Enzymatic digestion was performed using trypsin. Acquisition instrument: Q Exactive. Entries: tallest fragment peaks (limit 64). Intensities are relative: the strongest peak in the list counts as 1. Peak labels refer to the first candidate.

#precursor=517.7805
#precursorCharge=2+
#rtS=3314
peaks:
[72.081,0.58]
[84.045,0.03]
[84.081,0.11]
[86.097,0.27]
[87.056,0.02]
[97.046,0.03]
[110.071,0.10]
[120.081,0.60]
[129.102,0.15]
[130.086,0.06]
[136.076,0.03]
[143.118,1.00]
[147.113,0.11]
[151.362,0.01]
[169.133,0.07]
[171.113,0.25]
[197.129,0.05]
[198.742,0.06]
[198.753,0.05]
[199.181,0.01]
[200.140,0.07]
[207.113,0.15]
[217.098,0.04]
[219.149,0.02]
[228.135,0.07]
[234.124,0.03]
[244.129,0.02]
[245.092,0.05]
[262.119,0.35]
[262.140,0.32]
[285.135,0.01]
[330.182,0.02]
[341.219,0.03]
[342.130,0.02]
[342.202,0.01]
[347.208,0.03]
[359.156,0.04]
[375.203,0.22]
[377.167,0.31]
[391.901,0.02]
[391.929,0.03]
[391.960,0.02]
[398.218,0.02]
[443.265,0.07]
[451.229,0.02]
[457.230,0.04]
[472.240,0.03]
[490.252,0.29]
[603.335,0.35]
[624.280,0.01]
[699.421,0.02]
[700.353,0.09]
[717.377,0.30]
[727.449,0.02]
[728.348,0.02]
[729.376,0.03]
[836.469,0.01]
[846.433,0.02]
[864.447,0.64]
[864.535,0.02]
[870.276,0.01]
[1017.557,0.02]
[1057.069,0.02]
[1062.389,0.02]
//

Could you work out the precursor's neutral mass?
The m/z less the proton mass (1.00728), all multiplied by 2, is 1033.546 Da.

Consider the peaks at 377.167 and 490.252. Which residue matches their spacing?
The residue mass of leucine or isoleucine (L/I) is 113.084, which matches the gap of 113.085.

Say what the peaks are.
y1 (147.113) | y2 (262.140) | y3 (377.167) | y4 (490.252) | y5 (603.335) | y6 (717.377) | y7 (864.447) | b2 (171.113) | y1-H2O (129.102) | y1-NH3 (130.086) | y2-H2O (244.129) | y3-H2O (359.156) | y4-H2O (472.240) | y6-NH3 (700.353) | y7-H2O (846.433) | a2 (143.118) | internal-NL-CO (200.140) | internal-NL (228.135) | internal-FN-CO (234.124) | internal-FN (262.119) | internal-NLL (341.219) | internal-LLD (342.202) | internal-FNL (375.203) | internal-LLDD (457.230) | V immonium (72.081) | K-NH3 immonium (84.081) | L/I immonium (86.097) | N immonium (87.056) | F immonium (120.081)

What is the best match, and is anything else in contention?
AVFNLLDDK (secure, 99%)